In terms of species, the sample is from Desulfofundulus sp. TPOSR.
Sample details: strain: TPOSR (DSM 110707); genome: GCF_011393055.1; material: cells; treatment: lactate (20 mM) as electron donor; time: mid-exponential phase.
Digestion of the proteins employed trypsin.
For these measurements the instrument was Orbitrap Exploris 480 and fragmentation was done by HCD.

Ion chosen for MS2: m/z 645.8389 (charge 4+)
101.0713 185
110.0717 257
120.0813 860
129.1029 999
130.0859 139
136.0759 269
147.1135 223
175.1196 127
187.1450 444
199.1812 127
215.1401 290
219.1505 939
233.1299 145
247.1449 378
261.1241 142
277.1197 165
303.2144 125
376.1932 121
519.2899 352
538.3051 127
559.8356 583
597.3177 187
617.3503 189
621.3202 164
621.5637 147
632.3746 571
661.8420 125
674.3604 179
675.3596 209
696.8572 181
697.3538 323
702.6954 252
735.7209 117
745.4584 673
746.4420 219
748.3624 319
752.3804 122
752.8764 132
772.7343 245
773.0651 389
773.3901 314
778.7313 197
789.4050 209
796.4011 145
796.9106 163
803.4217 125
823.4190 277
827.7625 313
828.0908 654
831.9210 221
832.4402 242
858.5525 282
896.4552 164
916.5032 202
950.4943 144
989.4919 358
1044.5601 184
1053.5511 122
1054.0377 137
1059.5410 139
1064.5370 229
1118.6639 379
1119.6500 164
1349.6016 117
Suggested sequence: VFEVKWEAAQAEKNGFAHFMLK
Posterior probability: 90%
Modifications: none | Molecular formula: C121H178N30O31S | Error: +10.4 ppm | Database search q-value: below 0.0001 | Measured neutral mass: 2579.326 Da | Order taken from the database: K5-W6, A9-Q10, A11-K13, G15-A17, F19-L21
Peak annotations: 129.1029 = y1-H2O, 219.1505 = a2, 120.0813 = Imm-F, 828.0908 = y21+++ iso1, 247.1449 = b2, 989.4919 = b8, 827.7625 = y21+++, 823.4190 = y15-NH3++, 110.0717 = Imm-H, 702.6954 = y18+++, 1064.5370 = y9, 147.1135 = y1, 831.9210 = y15++, 675.3596 = y5, 778.7313 = y20+++, 101.0713 = Imm-Q, 696.8572 = y12++, 896.4552 = y16++, 621.3202 = b11-H2O++, 796.4011 = y14++, 950.4943 = y8, 130.0859 = y1-NH3, 752.8764 = y13-NH3++ iso1, 538.3051 = y4, 752.3804 = y13-NH3++, 1053.5511 = y18++, 376.1932 = b3, 735.7209 = y19+++